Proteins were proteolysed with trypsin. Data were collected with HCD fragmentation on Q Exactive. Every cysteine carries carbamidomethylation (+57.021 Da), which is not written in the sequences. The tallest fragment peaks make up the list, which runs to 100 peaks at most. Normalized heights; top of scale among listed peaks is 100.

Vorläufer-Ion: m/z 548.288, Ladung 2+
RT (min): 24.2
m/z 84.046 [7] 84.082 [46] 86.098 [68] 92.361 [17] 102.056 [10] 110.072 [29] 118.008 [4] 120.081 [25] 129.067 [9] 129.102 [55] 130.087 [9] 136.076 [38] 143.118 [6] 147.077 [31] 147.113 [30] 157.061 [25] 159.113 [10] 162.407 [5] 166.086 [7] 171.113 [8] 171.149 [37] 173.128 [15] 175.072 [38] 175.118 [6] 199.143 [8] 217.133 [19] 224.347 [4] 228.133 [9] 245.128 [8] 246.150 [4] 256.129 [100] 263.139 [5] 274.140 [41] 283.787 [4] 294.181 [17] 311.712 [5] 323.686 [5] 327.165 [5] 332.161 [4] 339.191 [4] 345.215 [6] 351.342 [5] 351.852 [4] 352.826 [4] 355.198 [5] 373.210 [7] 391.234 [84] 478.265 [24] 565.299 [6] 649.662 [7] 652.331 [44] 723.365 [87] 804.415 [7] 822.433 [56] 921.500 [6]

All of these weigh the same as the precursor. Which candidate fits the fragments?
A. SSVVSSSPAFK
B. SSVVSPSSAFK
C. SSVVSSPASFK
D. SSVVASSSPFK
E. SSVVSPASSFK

D; SSVVASSSPFK.

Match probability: 0.99
Fragment assignments:
147.113	y1
294.181	y2
391.234	y3
478.265	y4
565.299	y5
652.331	y6
723.365	y7
822.433	y8
921.500	y9
175.072	b2
274.140	b3
373.210	b4
129.102	y1-H2O
130.087	y1-NH3
804.415	y8-H2O
157.061	b2-H2O
256.129	b3-H2O
355.198	b4-H2O
147.077	a2
345.215	a4
143.118	int VA-CO
171.113	int VA
171.149	int VV-CO
199.143	int VV
217.133	int PF-CO
245.128	int PF
332.161	int SPF
84.082	Imm-K-NH3
120.081	Imm-F